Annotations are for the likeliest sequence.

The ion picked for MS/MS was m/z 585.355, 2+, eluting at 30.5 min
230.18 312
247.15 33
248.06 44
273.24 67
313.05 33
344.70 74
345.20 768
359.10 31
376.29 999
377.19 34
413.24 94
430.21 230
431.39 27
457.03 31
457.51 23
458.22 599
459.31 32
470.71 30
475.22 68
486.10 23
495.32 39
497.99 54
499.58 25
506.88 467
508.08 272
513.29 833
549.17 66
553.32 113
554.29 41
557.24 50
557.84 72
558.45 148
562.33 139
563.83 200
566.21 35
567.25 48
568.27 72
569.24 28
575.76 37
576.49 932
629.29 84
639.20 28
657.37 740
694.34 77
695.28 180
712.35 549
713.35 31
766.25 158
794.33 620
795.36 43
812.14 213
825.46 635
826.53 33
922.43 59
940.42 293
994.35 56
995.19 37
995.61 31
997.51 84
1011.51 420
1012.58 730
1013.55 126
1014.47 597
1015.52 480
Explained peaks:
mz,ion
345.20,b1+
376.29,y1+
377.19,y1+ 13C
413.24,y6++
430.21,a2+
458.22,b2+
459.31,b2+ 13C
495.32,y2-H2O+
513.29,y2+
553.32,y3-NH3+
554.29,y3-NH3+ 13C
576.49,precursor-H2O++
629.29,a5+
657.37,b5+
694.34,y5-H2O+
695.28,y5-NH3+
712.35,y5+
713.35,y5+ 13C
794.33,b6+
795.36,b6+ 13C
825.46,y6+
826.53,y6+ 13C
Hits:
* [+229.1629]-DIAAGHK[+229.1629] (0.80)
* anything else (0.20)

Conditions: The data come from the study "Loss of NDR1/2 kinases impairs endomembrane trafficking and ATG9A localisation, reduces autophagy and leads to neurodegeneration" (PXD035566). Species of origin: Mus musculus. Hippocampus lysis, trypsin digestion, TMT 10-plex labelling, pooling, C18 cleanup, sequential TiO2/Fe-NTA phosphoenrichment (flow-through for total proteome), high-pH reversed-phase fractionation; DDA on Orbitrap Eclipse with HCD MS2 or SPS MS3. Recorded for this sample: strain: C57BL/6J background; material: hippocampus; time: postnatal day 20; extract: total proteome (phospho-enrichment flow-through), high-pH reversed-phase fraction; tmt mix: 5 control and 5 Ndr1/2 double knockout hippocampi; fraction: high-pH fraction 4. Protease: trypsin. MS/MS on Orbitrap Eclipse, fragmentation by CID. Low-resolution MS/MS; allow 0.5 m/z on fragment masses.